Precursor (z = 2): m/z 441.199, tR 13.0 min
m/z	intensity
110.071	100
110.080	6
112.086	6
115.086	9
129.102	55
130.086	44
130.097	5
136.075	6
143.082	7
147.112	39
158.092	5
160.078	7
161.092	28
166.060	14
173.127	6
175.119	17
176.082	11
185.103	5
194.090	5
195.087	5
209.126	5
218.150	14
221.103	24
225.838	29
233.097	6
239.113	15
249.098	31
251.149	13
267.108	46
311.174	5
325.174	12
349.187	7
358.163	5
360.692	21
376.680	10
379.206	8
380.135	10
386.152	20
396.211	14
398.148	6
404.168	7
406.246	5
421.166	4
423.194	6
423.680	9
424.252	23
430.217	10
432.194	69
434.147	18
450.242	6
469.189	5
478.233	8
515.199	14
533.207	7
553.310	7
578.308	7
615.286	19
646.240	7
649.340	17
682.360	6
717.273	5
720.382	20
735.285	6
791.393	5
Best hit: EHHEMAK [99%]
Modified residues: none
Theoretical neutral mass: 880.3861 Da
Intensity explained: 55%
Cleavages seen: 6 of 6
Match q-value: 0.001
Source protein: Protein polybromo-1 (PBRM1, Q86U86)
Position in protein: 288-294
Measured neutral mass: 880.383 Da
Termini: one end was not made by the enzyme
Order not fixed by the main ion series: none
Assigned peaks: imm(H) 110.071, y1-H2O+ 129.102, y1-NH3+ 130.086, y1+ 147.112, y2+ 218.150, a2+ 239.113, b2-H2O+ 249.098, b2+ 267.108, y3+ 349.187, y6++ 376.680, int HEM-H2O 380.135, b3-H2O+ 386.152, int HEM 398.148, b3+ 404.168, prec-H2O++ 432.194, y4+ 478.233, b4-H2O+ 515.199, b4+ 533.207, y5+ 615.286, b5-H2O+ 646.240, b6-H2O+ 717.273, b6+ 735.285

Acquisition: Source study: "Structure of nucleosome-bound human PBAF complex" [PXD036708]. Taxonomy: Homo sapiens. Recorded for this sample: strain: Expi293F; material: purified recombinant PBAF complex bound to acetylated nucleosome; treatment: DSS cross-linking with ADP-BeF3. Proteins were proteolysed with trypsin. Precursors were fragmented using HCD; instrument: Q Exactive.